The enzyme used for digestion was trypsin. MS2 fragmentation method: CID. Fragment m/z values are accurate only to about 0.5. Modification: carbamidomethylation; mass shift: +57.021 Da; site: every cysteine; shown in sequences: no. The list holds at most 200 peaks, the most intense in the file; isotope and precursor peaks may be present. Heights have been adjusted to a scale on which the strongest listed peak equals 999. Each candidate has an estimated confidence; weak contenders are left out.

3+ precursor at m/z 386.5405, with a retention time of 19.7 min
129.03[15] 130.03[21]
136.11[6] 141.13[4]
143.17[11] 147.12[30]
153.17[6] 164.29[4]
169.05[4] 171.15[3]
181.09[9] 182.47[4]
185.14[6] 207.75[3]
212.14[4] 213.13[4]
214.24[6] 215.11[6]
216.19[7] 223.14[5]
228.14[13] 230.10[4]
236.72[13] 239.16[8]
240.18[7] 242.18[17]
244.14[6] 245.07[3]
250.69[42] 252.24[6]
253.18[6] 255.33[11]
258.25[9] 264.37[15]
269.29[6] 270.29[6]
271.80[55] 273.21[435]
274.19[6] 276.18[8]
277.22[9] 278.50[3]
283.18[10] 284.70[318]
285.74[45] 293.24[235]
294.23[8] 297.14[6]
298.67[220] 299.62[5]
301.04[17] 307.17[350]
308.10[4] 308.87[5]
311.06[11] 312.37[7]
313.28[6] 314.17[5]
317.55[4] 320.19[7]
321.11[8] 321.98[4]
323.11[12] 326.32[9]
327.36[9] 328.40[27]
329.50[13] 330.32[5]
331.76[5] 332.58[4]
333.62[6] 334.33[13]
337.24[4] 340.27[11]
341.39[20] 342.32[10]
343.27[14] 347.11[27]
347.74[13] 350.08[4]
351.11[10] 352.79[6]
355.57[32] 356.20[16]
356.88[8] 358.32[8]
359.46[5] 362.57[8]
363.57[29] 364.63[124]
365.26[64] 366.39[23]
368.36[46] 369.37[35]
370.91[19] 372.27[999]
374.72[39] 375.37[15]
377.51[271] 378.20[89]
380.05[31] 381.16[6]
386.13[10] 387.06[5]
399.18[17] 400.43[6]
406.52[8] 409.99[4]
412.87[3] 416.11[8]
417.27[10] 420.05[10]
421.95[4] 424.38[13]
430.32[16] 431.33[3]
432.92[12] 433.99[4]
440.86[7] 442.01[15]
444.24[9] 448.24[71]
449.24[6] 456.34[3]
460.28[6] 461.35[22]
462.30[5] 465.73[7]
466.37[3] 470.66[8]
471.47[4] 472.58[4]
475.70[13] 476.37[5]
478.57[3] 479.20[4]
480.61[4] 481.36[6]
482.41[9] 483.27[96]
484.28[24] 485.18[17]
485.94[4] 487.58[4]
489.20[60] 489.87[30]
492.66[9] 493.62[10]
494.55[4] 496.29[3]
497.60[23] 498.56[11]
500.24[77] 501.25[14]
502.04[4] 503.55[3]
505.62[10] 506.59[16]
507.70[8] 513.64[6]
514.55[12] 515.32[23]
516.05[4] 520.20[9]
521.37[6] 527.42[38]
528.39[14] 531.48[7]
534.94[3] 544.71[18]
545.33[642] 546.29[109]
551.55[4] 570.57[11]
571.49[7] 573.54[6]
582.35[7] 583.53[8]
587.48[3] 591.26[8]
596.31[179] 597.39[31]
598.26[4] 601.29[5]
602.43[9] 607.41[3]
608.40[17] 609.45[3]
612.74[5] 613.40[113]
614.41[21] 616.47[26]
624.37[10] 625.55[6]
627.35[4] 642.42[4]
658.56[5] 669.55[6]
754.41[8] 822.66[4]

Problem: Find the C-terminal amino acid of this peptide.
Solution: That is lysine (K).

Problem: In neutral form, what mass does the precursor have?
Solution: Neutral mass = 3 × (m/z − 1.00728) = 1156.600 Da.

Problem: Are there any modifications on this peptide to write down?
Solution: Yes, report carbamylation on the N-terminus.

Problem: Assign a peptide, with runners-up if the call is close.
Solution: {"[Carbamyl]-HRYLPATEK": "85%", "none of these": "15%"}

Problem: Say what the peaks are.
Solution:
y1: 147.12
b3(2+): 250.69
y5(2+): 273.21
b4(2+): 307.17
y4: 448.24
y4 M+1: 449.24
b3-NH3: 483.27
b3-NH3 M+1: 484.28
b3: 500.24
b3 M+1: 501.25
y5: 545.33
y5 M+1: 546.29
b4-NH3: 596.31
b4-NH3 M+1: 597.39
b4: 613.40
b4 M+1: 614.41

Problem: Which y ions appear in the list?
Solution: y1, y4 and y5.

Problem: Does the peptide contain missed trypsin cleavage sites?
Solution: The sequence shows 1: after R2.

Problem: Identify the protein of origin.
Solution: Probable glycine dehydrogenase (decarboxylating) subunit 1 (gcvPA, P54376), residues 3 to 11.